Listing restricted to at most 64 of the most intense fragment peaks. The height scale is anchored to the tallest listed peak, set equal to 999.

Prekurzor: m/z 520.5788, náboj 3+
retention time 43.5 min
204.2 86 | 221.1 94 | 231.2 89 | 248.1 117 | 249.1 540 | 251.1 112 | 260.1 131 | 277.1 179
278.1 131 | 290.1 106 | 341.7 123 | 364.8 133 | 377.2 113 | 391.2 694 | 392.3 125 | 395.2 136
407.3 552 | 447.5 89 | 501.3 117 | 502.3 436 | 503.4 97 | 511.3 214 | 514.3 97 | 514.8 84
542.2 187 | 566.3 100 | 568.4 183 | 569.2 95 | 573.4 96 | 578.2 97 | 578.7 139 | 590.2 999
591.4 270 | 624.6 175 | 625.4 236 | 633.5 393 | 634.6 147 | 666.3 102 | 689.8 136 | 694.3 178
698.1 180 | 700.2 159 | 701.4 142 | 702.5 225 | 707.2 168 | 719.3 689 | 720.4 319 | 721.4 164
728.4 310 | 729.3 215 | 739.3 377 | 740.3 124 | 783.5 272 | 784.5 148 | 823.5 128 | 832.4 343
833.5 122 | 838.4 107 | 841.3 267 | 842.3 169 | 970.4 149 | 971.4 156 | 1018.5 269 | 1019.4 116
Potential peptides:
- FEQHWLEAQTDR [firm, 99%]
Modifications: none
Molecular formula: C69H98N20O22
Calculated monoisotopic mass: 1558.7165 Da
Intensity explained: 45%
Observed mass: 1558.715 Da
Order taken from the database: F1-E2, A8-Q9, D11-R12
Ions assigned:
y5+	590.2
y3+	391.2
y6+	719.3
a2+	249.1
y7+	832.4
y6+ iso1	720.4
b5+	728.4
y5+ iso1	591.4
y8+	1018.5
b4+	542.2
b2+	277.1
b7+	970.4
y9++	578.7
b5++	364.8
y4++ or b2-NH3+	260.1
y3+ iso1	392.3
y7+ iso1	833.5
y8+ iso1	1019.4
a3+	377.2
y2+	290.1
prec-H2O+++	514.8

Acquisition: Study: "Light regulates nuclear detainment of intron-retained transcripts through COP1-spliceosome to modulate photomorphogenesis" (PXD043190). Sampled organism(s): Arabidopsis thaliana. The sample: genotype: DCS5 overexpression (YFP tag); treatment: immunoprecipitation bait DCS5 (YFP tag). Cleavage enzyme: trypsin. Instrument used: Orbitrap Fusion. Fragmentation used: HCD. MS2 resolution: low (0.5 m/z tolerance).